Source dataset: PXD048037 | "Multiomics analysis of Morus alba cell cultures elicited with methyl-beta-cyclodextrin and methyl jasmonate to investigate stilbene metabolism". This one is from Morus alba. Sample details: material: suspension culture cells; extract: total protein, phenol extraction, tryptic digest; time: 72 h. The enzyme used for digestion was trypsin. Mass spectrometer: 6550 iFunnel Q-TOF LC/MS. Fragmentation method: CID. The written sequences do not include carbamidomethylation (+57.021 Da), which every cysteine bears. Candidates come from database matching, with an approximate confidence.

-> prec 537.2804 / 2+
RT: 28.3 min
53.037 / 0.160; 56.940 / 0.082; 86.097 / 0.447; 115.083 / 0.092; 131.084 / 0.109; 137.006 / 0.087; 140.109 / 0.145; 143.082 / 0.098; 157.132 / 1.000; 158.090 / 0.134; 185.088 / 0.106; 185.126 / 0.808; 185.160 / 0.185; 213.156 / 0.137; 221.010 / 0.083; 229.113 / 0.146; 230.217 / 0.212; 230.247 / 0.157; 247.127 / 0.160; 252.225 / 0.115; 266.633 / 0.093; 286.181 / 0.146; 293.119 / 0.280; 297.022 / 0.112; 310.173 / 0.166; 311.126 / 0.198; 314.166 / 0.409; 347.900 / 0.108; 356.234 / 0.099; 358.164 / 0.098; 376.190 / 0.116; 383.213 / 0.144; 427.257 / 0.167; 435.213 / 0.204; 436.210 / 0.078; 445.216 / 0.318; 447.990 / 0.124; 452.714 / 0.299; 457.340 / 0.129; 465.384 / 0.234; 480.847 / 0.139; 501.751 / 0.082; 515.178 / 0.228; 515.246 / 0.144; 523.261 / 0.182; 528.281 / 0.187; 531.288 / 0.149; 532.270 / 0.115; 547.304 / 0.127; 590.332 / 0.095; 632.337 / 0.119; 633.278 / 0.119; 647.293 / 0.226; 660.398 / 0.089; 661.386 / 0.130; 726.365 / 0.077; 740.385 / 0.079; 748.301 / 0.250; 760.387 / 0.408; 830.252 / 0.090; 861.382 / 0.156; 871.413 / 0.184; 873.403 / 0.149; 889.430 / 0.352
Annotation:
435.21 → y4
532.27 → y5 +P
647.29 → y6 +D
760.39 → y7 +L
889.43 → y8 +E
445.22 → y8(2+)
501.75 → y9(2+) +I
185.13 → b2 +AI
314.17 → b3 +E
427.26 → b4 +L
726.37 → b7 +DPS
515.25 → y5-NH3
871.41 → y8-H2O
436.21 → y8-H2O(2+)
157.13 → a2
286.18 → a3
528.28 → p-H2O(2+)
86.10 → imm L/I
Likeliest peptide: AIELDPSNSK
Estimated confidence: firm
Also possible: none close
Theoretical neutral mass: 1072.5401 Da
Protein match: Protein SGT1 homolog (L484_014214, W9S0A6)
Neutral mass: 1072.546 Da
Residues the ladder does not order: N8-K10